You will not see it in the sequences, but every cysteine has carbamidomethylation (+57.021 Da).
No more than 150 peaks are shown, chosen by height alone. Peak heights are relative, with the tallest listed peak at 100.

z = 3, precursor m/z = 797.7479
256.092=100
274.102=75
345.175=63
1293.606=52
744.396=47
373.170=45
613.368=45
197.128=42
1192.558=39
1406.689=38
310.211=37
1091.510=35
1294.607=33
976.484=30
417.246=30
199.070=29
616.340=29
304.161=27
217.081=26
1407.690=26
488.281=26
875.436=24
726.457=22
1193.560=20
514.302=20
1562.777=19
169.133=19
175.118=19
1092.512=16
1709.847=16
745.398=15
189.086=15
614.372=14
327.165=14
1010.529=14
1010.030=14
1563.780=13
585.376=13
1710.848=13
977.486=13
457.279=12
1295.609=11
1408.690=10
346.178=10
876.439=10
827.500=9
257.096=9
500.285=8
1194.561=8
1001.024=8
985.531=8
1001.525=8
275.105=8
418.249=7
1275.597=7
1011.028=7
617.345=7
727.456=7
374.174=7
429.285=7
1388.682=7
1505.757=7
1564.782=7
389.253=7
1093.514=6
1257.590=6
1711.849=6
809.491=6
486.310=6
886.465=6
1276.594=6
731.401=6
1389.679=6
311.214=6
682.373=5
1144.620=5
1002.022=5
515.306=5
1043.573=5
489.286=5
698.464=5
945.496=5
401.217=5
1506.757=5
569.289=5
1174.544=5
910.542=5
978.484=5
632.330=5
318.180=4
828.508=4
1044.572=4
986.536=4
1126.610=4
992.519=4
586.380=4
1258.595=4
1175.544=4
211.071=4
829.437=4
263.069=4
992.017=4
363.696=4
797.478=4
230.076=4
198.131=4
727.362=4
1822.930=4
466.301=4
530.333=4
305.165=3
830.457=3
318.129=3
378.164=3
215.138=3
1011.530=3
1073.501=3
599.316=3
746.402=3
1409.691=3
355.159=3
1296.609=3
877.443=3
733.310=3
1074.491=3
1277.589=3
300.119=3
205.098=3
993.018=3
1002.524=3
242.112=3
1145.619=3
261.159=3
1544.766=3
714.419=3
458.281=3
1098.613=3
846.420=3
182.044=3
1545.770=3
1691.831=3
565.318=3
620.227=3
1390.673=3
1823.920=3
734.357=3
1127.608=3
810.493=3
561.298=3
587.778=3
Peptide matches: {"ESGVPVIFGVLTTDTMQQALER": "toss-up, 50%", "DTGVPVIFGVLTTDTMQQALER": "toss-up, 40%"}
Another sequence also explains some of the peaks.
What each peak is, taking the likeliest candidate: 169.133 (VP-CO internal) | 175.118 (y1) | 189.086 (a2) | 197.128 (VP internal) | 198.131 (VP internal+i) | 199.070 (b2-H2O) | 205.098 (FG internal) | 215.138 (LT internal) | 217.081 (b2) | 256.092 (b3-H2O) | 257.096 (b3-H2O+i) | 261.159 (IF internal) | 274.102 (b3) | 275.105 (b3+i) | 300.119 (TTD-H2O internal) | 304.161 (y2) | 305.165 (y2+i) | 310.211 (PVI internal) | 311.214 (PVI internal+i) | 318.129 (TTD internal) | 318.180 (IFG internal) | 345.175 (a4) | 346.178 (a4+i) | 355.159 (b4-H2O) | 363.696 (y6-H2O²⁺) | 373.170 (b4) | 374.174 (b4+i) | 417.246 (y3) | 418.249 (y3+i) | 457.279 (PVIF internal) | 458.281 (PVIF internal+i) | 488.281 (y4) | 489.286 (y4+i) | 514.302 (PVIFG internal) | 515.306 (PVIFG internal+i) | 569.289 (b6) | 587.778 (y10-H2O²⁺) | 599.316 (y5-NH3) | 613.368 (PVIFGV internal) | 614.372 (PVIFGV internal+i) | 616.340 (y5) | 617.345 (y5+i) | 682.373 (b7) | 744.396 (y6) | 745.398 (y6+i) | 746.402 (y6+2i) | 829.437 (b8) | 846.420 (y15-H2O²⁺) | 875.436 (y7) | 876.439 (y7+i) | 877.443 (y7+2i) | 886.465 (b9) | 976.484 (y8) | 977.486 (y8+i) | 978.484 (y8+2i) | 985.531 (b10) | 986.536 (b10+i) | 1001.024 (y18-H2O²⁺) | 1001.525 (y18-H2O²⁺+i) | 1002.022 (y18-H2O²⁺+2i) | 1002.524 (y18-H2O²⁺+3i) | 1010.030 (y18²⁺) | 1010.529 (y18²⁺+i) | 1011.028 (y18²⁺+2i) | 1011.530 (y18²⁺+3i) | 1073.501 (y9-H2O) | 1074.491 (y9-NH3) | 1091.510 (y9) | 1092.512 (y9+i) | 1093.514 (y9+2i) | 1098.613 (b11) | 1174.544 (y10-H2O) | 1175.544 (y10-H2O+i) | 1192.558 (y10) | 1193.560 (y10+i) | 1194.561 (y10+2i) | 1275.597 (y11-H2O) | 1276.594 (y11-H2O+i) | 1277.589 (y11-H2O+2i) | 1293.606 (y11) | 1294.607 (y11+i) | 1295.609 (y11+2i) | 1296.609 (y11+3i) | 1388.682 (y12-H2O) | 1389.679 (y12-H2O+i) | 1390.673 (y12-H2O+2i) | 1406.689 (y12) | 1407.690 (y12+i) | 1408.690 (y12+2i) | 1409.691 (y12+3i) | 1505.757 (y13) | 1506.757 (y13+i) | 1544.766 (y14-H2O) | 1545.770 (y14-H2O+i) | 1562.777 (y14) | 1563.780 (y14+i) | 1564.782 (y14+2i) | 1691.831 (y15-H2O) | 1709.847 (y15) | 1710.848 (y15+i) | 1711.849 (y15+2i) | 1822.930 (y16) | 1823.920 (y16+i)

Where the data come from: Proteins extracted in 2% SDC with sonication, reduced, alkylated and digested twice with trypsin, desalted on C18 tips; label-free reverse-phase nanoLC (180 min gradient) on a Q Exactive Plus, positive mode, top-10 HCD. The peptides result from digestion with trypsin. Fragmented using HCD.